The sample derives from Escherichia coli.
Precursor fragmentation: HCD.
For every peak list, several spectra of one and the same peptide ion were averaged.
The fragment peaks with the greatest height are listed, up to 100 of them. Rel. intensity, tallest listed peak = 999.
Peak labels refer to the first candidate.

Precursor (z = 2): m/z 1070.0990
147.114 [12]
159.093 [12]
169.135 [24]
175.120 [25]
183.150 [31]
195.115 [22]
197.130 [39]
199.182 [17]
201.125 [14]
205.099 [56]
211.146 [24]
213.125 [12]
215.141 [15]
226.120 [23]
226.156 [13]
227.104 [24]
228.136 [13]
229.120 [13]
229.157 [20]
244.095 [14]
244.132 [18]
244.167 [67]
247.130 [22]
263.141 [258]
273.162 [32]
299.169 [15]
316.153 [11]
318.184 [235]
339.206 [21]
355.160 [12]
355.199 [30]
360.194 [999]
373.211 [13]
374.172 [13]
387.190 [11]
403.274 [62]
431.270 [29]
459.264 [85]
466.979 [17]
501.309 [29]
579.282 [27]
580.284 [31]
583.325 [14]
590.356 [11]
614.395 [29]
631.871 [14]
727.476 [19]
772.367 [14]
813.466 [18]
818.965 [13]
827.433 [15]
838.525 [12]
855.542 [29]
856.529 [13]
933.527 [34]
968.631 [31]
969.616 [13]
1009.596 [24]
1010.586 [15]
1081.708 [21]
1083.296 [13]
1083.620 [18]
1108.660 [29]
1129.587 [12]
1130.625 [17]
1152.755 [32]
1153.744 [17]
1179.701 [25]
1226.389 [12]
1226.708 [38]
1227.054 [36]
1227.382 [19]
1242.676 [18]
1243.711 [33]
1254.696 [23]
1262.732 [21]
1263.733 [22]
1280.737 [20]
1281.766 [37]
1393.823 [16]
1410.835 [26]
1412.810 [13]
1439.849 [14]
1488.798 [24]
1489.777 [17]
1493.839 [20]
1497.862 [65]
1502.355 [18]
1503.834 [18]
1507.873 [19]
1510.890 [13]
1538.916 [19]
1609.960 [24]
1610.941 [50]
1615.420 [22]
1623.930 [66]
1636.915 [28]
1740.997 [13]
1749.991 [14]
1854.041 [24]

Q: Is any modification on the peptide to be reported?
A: No, none to report.

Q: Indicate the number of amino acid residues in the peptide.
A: Residues: 19.

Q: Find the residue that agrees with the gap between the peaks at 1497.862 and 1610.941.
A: Taking the difference yields 113.079, in agreement with leucine or isoleucine (L/I), residue mass 113.084.

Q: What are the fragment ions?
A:
| m/z | ion |
|---|---|
| 147.114 | y1 |
| 244.167 | y2 |
| 373.211 | y3 |
| 501.309 | y4 |
| 614.395 | y5 |
| 727.476 | y6 |
| 855.542 | y7 |
| 968.631 | y8 |
| 1081.708 | y9 |
| 1152.755 | y10 |
| 1410.835 | y12 |
| 1497.862 | y13 |
| 1610.941 | y14 |
| 1854.041 | y16 |
| 226.156 | y2-H2O |
| 355.199 | y3-H2O |
| 838.525 | y7-NH3 |
| 1393.823 | y12-NH3 |
| 1749.991 | b16-NH3 |
| 1153.744 | y10+i |

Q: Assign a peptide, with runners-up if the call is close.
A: ATLNELSEEALIQILKEPK (confident)

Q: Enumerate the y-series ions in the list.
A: y1, y2, y3, y4, y5, y6, y7, y8, y9, y10, y12, y13, y14 and y16.

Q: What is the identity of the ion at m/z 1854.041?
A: m/z 1854.041 is identified as y16, representing the last 16 residues (NELSEEALIQILKEPK), charge 1+.

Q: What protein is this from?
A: ATP-dependent Clp protease ATP-binding subunit ClpX (clpX, P0A6H1), residues 312 to 330.